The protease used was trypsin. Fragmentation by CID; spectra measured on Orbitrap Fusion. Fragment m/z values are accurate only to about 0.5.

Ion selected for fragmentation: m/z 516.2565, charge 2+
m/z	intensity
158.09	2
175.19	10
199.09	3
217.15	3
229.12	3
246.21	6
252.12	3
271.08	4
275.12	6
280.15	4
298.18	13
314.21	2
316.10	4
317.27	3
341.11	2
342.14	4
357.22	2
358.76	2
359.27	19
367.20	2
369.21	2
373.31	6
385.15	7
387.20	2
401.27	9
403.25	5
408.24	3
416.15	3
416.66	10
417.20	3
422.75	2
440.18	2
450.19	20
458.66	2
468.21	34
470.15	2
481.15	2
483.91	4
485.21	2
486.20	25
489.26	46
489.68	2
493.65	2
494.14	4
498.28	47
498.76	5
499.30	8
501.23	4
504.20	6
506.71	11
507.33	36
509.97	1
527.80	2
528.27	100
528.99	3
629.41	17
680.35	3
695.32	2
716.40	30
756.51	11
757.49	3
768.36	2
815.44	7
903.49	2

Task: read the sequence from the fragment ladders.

At charge 2+, a precursor m/z of 516.2565 gives a neutral mass of 1030.498 Da.

Series: y; read from: C-terminus; start: water plus a proton (19.018):
y1 175.19: +156.17 = R
y2 246.21: +71.02 = A
y3 317.27: +71.06 = A
y5 528.27: +211.00 = a gap that may be N + P (this step gives no order)
y6 629.41: +101.14 = T
y7 716.40: +86.99 = S
y8 815.44: +99.04 = V
Intact peptide (MH+) less the final y ion: 216.07 = a gap that may be D + T, or E + S (this step gives no order)

b series (read from the N-terminus; start 1.007, a proton):
b2 217.15: +216.14 = a gap that may be D + T, or E + S (this step gives no order)
b3 316.10: +98.95 = V
b4 403.25: +87.15 = S
b5 504.20: +100.95 = T

Reading, N- to C-terminus: [216.14 Da]VST[211.00 Da]AAR (unresolved stretches are given as masses).

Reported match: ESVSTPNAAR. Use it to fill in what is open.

Gap 216.14 -> ES (216.075)
Gap 211.00 -> PN (211.096)
Peptide mass: 1030.504 Da (calculated).

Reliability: 0.99
Peak identities:
* 175.19 = y1+
* 246.21 = y2+
* 317.27 = y3+
* 528.27 = y5+
* 629.41 = y6+
* 716.40 = y7+
* 358.76 = y7++
* 815.44 = y8+
* 408.24 = y8++
* 217.15 = b2+
* 316.10 = b3+
* 403.25 = b4+
* 504.20 = b5+
* 229.12 = y2-NH3+
* 199.09 = b2-H2O+
* 298.18 = b3-H2O+
* 385.15 = b4-H2O+
* 486.20 = b5-H2O+
* 768.36 = b8-H2O+
* 507.33 = parent-H2O++